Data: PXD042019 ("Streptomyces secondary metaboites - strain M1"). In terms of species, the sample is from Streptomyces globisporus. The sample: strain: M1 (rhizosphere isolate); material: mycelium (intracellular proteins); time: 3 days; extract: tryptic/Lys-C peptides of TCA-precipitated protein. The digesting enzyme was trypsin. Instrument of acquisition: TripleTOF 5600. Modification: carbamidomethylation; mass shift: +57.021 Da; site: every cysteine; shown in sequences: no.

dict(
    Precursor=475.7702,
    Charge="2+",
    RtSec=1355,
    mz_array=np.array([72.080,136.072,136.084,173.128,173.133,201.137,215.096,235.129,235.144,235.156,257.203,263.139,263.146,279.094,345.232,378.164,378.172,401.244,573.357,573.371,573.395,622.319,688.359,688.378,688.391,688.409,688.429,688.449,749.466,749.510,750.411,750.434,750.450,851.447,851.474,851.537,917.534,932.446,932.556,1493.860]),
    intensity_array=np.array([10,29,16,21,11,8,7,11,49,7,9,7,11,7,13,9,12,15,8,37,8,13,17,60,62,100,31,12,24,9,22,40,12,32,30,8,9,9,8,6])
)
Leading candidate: VYDVVVTR (prob. 90%)
Mods: none; Elemental formula: C43H71N11O13; Calculated monoisotopic mass: 949.5233 Da; Mass error: +2.7 ppm; Bond coverage: 3 of 7; Order not fixed by the main ion series: V4-R8
Ion assignments: 688.391 is y6, 235.144 is a2, 573.371 is y5, 851.474 is y7, 72.080 is imm. V, 378.164 is b3, 263.139 is b2